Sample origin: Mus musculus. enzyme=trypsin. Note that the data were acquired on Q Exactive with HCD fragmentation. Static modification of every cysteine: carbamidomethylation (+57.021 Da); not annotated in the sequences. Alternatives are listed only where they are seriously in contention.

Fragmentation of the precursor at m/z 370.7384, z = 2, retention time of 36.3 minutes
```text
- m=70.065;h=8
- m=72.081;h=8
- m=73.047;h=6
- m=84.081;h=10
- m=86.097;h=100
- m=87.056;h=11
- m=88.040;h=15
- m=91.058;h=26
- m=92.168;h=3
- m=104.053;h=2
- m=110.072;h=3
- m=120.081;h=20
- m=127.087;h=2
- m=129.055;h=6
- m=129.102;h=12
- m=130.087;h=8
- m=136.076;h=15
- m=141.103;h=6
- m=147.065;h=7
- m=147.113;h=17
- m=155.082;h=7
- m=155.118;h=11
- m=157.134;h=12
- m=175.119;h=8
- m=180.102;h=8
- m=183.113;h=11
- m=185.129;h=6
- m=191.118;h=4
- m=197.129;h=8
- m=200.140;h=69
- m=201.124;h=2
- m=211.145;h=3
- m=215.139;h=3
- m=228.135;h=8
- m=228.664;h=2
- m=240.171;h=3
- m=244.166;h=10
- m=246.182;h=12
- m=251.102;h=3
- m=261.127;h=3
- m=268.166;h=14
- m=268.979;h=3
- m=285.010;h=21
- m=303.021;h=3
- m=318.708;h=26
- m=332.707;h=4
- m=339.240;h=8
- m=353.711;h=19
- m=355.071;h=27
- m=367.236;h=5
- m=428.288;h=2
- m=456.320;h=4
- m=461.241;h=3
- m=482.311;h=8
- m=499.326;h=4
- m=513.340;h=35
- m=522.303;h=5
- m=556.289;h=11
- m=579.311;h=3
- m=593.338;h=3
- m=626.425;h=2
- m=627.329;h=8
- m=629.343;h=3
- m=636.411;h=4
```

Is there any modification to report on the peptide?
Modifications to report: none.

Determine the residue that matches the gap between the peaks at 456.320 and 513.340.
Spacing 57.020 -> glycine (G), residue mass 57.021.

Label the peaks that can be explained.
ion	m/z
Imm-L/I	86.097
a2+	200.140
y5+	513.340
y1+	147.113
int(IGP)	268.166
y1-H2O+	129.102
y2+	246.182
a1+	87.056
Imm-K-NH3	84.081
b2+	228.135
y1-NH3+	130.087
Imm-P	70.065
Imm-V	72.081
int(GP)	155.082
int(GPLV)	367.236
y4+	456.320
int(PL)	211.145
int(GP-CO)	127.087
y6+	626.425
y4++	228.664

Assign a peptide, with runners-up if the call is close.
NIGPLVK
Probability: 0.99